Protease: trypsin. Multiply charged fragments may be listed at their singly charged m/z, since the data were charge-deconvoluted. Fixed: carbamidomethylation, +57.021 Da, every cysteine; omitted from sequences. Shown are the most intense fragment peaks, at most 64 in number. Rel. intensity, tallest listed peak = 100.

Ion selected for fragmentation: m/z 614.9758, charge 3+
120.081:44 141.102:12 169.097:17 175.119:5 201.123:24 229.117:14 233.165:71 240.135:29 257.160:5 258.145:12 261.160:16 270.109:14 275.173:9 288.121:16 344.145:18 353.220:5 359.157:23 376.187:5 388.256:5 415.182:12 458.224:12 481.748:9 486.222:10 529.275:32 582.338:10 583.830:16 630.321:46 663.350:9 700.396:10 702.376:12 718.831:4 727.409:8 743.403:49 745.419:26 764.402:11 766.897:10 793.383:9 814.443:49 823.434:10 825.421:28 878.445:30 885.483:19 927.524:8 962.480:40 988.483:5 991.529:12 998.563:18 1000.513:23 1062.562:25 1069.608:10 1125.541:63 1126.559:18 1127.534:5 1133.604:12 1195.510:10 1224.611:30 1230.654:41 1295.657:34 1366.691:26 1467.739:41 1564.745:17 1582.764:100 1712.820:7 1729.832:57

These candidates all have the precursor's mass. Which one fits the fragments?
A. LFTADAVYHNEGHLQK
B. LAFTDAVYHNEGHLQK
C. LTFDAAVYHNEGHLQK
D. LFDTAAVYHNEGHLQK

Answer: D

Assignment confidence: 99%
Identified fragments: 1582.764 is y14, 233.165 is a2, 1125.541 is y9, 1729.832 is y15, 120.081 is imm. F, 1467.739 is y13, 962.480 is y8, 1295.657 is y11, 1224.611 is y10, 825.421 is y7, 1366.691 is y12, 359.157 is DTAA internal, 1564.745 is y14-18, 261.160 is b2, 288.121 is DTA internal, 270.109 is DTA-18 internal, 258.145 is y2-17, 582.338 is y5, 481.748 is y8(2+), 275.173 is y2, 1712.820 is y15-17, 257.160 is y2-18, 388.256 is y3, 376.187 is b3